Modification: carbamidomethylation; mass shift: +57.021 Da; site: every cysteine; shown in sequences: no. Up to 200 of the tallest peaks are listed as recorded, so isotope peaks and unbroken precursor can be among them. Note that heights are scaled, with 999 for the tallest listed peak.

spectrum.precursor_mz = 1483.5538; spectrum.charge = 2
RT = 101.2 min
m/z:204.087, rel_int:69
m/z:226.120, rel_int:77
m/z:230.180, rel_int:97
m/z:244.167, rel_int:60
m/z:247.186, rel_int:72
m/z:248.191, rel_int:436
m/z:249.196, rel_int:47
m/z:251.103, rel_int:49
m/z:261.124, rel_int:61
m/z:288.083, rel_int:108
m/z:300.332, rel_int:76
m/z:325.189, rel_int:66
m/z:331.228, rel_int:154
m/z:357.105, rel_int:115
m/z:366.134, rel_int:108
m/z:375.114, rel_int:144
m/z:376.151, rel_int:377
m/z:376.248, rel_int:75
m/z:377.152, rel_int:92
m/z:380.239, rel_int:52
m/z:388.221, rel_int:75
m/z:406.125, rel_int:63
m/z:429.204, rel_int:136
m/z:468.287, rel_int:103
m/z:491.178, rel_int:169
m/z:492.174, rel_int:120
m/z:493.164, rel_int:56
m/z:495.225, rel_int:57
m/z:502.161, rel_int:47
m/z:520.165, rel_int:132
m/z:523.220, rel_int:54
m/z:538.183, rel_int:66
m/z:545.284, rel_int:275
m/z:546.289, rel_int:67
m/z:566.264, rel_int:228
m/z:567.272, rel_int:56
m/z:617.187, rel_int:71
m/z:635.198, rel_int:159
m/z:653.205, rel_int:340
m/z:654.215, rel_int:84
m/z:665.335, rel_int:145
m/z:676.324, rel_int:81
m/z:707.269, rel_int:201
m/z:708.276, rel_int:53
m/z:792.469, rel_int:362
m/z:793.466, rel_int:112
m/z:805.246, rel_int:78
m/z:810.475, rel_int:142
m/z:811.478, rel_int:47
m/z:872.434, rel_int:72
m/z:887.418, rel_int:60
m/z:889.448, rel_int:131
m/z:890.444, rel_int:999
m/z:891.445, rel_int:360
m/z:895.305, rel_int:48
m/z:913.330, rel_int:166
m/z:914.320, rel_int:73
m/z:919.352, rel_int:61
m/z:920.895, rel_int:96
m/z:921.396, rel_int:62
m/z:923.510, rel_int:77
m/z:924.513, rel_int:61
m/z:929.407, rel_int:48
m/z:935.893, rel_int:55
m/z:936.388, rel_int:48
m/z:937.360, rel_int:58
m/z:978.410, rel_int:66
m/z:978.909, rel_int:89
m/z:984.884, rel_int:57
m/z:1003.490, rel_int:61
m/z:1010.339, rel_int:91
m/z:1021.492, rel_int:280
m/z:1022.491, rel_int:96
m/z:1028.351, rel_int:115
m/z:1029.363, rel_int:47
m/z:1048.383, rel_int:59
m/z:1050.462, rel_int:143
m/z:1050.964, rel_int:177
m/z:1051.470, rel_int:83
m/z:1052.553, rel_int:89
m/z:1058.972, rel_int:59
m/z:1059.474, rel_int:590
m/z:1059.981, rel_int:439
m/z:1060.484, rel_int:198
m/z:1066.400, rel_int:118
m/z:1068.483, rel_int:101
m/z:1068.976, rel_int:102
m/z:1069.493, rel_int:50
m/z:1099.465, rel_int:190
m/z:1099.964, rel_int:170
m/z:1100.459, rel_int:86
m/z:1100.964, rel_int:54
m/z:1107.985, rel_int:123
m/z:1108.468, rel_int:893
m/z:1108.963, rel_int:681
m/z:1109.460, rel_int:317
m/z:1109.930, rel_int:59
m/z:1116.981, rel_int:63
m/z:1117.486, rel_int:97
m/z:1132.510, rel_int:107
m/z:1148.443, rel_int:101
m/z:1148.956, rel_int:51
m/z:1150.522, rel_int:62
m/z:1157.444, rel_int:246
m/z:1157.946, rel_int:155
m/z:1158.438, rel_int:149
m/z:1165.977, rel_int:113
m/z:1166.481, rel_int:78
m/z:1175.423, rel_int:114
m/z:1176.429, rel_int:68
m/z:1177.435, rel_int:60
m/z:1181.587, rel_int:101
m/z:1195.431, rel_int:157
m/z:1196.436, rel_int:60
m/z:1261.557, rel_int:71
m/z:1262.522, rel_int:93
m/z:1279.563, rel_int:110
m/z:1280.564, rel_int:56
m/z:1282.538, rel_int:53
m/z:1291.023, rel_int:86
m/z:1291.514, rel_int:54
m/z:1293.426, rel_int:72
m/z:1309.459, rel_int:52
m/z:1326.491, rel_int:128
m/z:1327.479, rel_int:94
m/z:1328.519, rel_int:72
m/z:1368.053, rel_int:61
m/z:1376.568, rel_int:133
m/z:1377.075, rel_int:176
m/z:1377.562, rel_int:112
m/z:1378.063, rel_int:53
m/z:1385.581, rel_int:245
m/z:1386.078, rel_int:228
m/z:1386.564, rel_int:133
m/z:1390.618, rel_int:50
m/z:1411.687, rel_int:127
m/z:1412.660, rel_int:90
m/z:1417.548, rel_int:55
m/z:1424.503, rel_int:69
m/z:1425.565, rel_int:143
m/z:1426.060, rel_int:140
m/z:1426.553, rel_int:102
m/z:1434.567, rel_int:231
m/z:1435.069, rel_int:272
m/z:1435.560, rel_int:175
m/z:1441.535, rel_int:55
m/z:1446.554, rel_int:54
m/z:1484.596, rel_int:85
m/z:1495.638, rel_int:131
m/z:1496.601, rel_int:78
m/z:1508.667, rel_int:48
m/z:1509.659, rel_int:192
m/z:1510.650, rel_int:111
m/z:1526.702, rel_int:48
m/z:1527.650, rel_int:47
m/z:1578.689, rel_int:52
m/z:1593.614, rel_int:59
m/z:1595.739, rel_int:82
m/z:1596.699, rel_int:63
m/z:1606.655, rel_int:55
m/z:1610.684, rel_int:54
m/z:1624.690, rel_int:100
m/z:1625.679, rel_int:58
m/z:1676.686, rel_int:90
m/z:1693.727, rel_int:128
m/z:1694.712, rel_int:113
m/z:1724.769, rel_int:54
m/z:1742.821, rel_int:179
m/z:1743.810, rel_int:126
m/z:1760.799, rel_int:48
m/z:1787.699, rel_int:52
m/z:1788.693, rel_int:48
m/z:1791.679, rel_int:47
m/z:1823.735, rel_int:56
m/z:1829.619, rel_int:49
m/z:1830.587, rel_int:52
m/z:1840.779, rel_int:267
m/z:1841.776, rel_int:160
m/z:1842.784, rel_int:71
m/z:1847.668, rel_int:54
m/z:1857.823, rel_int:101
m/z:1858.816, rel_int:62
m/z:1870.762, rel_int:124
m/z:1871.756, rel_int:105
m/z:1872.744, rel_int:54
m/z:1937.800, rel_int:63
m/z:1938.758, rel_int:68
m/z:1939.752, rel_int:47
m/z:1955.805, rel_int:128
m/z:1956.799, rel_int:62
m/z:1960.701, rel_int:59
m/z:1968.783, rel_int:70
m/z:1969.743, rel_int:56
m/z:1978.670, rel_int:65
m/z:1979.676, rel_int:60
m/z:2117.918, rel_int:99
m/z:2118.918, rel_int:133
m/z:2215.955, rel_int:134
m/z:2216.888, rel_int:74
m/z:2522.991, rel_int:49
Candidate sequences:
1) DGDSYDPYDFS(+79.97)DTEEEMPQVHT(+79.97)PK(+4.03), almost certain
Modifications: phosphorylation on S11, phosphorylation on T22 and a SILAC label on K24 | Elemental formula: C120H166[2H]4N28O54P2S | Mass error: +2.2 ppm | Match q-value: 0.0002
Ions assigned: int(PQ) 226.120, y2-H2O 230.180, y2 248.191, y2 isotope 249.196, int(SY) 251.103, int(PY) 261.124, b3 288.083, int(PQV) 325.189, y3-H3PO4 331.228, b4-H2O 357.105, b4 375.114, int(YDP) 376.151, int(YDP) isotope 377.152, y3 429.204, y4-H3PO4 468.287, int(DPYD) 491.178, b5-H2O 520.165, int(PYDF) 523.220, b5 538.183, y4 566.264, y4 isotope 567.272, b6-H2O 635.198, b6 653.205, y5 665.335, y7-H3PO4 792.469, y7-H3PO4 isotope 793.466, int(PYDFS(+79.97)D) 805.246, y7-H2O 872.434, y7 890.444, y7 isotope 891.445, b8-H2O 895.305, b8 913.330, y15-H3PO4++ 920.895, y15-H3PO4++ isotope 921.396, y8-H3PO4 923.510, y8-H3PO4 isotope 924.513, y16-H3PO4++ 978.410, y16-H3PO4++ isotope 978.909, b9-H2O 1010.339, y8 1021.492, y8 isotope 1022.491, b9 1028.351, b9 isotope 1029.363, y9-H3PO4 1052.553, y18-H3PO4++ 1108.468, y18-H3PO4++ isotope 1108.963, y18-H3PO4++ 2nd isotope 1109.460, y9-H2O 1132.510, y18-H2O++ 1148.443, y9 1150.522, y18++ 1157.444, y18++ isotope 1157.946, y19-H3PO4++ 1165.977, y19-H3PO4++ isotope 1166.481, b10 1175.423, b10 isotope 1176.429, b10 2nd isotope 1177.435, y10-H3PO4 1181.587, y10-H2O 1261.557, y10 1279.563, y10 isotope 1280.564, y21-H3PO4++ 1291.023, y21-H3PO4++ isotope 1291.514, y11-H2O 1390.618, y12-H3PO4 1411.687, prec-H3PO4++ 1434.567, prec-H3PO4++ isotope 1435.069, prec-H3PO4++ 2nd isotope 1435.560, y12 1509.659, y12 isotope 1510.650, y13-H3PO4 1526.702, y13-H2O 1606.655, y13 1624.690, y14-H3PO4 1693.727, y14 1791.679, y15-H3PO4 1840.779, y15-H3PO4 isotope 1841.776, y15-H3PO4 2nd isotope 1842.784, b16-H3PO4 1847.668, y15 1938.758, y15 isotope 1939.752, y16-H3PO4 1955.805, y16-H3PO4 isotope 1956.799, b17-H3PO4 1978.670, b17-H3PO4 isotope 1979.676

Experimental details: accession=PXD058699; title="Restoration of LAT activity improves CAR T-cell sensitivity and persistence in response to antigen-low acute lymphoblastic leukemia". Material from Homo sapiens was analysed. Recorded for this sample: strain: Jurkat (CD22BBz CAR clone) co-incubated with NALM6; material: cells; time: 15 min co-incubation; extract: phosphopeptides (TiO2 and Fe-NTA enrichment); fraction: high pH fraction 6. Enzyme: trypsin. Instrument: Q Exactive HF-X, HCD.